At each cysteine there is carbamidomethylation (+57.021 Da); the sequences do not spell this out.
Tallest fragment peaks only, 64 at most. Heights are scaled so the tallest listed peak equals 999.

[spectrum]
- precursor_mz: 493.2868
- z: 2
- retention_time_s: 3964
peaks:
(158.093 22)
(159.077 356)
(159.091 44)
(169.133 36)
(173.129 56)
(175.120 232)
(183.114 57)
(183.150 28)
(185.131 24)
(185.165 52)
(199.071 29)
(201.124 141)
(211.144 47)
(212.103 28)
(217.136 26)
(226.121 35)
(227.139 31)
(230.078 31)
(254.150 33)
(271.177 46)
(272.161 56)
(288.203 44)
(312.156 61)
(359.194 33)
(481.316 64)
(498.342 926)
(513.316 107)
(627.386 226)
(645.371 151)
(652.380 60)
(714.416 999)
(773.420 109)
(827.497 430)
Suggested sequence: SALSEPLLR (99%)
Modified residues: none; Elemental formula: C43H76N12O14; Share of listed intensity explained: 83%; Cleavages seen: 6 of 8; Protein match: EF-hand domain-containing protein (THAPSDRAFT_8058, B8C8A3); Location: 281-289
Interpreted peaks:
| m/z | ion |
|---|---|
| 175.120 | y1 |
| 288.203 | y2 |
| 498.342 | y4 |
| 627.386 | y5 |
| 714.416 | y6 |
| 827.497 | y7 |
| 159.077 | b2 |
| 272.161 | b3 |
| 359.194 | b4 |
| 158.093 | y1-NH3 |
| 271.177 | y2-NH3 |
| 481.316 | y4-NH3 |
| 254.150 | b3-H2O |
| 173.129 | internal LS-CO |
| 183.114 | internal LS-H2O |
| 183.150 | internal PL-CO |
| 185.131 | internal AL |
| 201.124 | internal LS |
| 211.144 | internal PL |

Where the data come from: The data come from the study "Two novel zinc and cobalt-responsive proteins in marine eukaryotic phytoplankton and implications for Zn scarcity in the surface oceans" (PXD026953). Sample details: organism: Thalassiosira pseudonana; strain: CCMP1335; material: whole cells; treatment: cobalt added (no zinc); time: log phase; medium: EDTA-buffered trace metal seawater medium. Protease used: trypsin. Data acquired on Q Exactive.